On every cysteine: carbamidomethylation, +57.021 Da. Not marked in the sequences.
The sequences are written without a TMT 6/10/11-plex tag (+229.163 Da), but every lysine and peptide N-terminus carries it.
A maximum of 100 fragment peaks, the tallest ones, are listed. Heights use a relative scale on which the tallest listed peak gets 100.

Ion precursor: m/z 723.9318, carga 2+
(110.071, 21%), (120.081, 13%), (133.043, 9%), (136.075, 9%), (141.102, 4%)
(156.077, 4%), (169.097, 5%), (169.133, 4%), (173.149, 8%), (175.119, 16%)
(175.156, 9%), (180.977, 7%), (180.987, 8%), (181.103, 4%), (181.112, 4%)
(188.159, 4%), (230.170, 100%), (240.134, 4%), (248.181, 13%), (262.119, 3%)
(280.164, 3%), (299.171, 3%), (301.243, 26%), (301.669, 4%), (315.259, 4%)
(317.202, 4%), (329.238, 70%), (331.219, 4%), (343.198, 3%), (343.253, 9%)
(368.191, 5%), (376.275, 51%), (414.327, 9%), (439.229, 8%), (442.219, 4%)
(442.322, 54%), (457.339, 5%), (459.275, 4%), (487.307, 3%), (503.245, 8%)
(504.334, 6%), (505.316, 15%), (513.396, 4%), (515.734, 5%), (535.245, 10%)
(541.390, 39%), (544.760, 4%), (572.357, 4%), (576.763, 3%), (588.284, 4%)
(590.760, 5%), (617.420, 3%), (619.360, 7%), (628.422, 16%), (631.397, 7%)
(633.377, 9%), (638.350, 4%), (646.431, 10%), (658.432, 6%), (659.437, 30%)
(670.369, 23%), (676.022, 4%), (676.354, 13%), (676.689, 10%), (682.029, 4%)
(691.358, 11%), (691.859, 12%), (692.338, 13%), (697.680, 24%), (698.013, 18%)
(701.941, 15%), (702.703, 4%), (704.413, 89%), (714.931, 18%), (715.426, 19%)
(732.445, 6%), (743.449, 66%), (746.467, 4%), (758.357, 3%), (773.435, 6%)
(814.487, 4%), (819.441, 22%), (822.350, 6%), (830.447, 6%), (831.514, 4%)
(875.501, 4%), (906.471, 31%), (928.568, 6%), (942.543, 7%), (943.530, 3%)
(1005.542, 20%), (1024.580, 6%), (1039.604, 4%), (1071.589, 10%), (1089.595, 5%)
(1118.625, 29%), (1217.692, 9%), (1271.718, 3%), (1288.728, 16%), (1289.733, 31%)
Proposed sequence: VIVSN[+0.9840]AQEK
Certainty: almost certain
Lower-ranked matches: none close
Modified residues: deamidation on N5 | Calculated monoisotopic mass: 1445.8495 Da | Mass error: -0.3 ppm | Matched intensity: 54% | Bonds covered: 8 of 8 | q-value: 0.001 | Measured neutral mass: 1445.849 Da | Order taken from the database: none
Matched peaks: 230.170 [cleaved tag], 301.243 [a1], 329.238 [b1], 376.275 [y1], 414.327 [a2], 442.322 [b2], 487.307 [y2-H2O], 505.316 [y2], 513.396 [a3], 541.390 [b3], 628.422 [b4], 633.377 [y3], 704.413 [y4], 714.931 [prec-H2O 2+], 715.426 [prec-H2O 2+ M+1], 743.449 [b5], 814.487 [b6], 819.441 [y5], 906.471 [y6], 942.543 [b7], 1005.542 [y7], 1071.589 [b8], 1118.625 [y8]

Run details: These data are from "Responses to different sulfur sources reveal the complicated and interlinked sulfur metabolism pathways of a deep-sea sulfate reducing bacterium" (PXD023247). The sample material stems from Oceanidesulfovibrio marinus. The sample: run type: fraction series; strain: CS1; material: cells. The protease used was trypsin. Which instrument and fragmentation? Q Exactive Plus and HCD.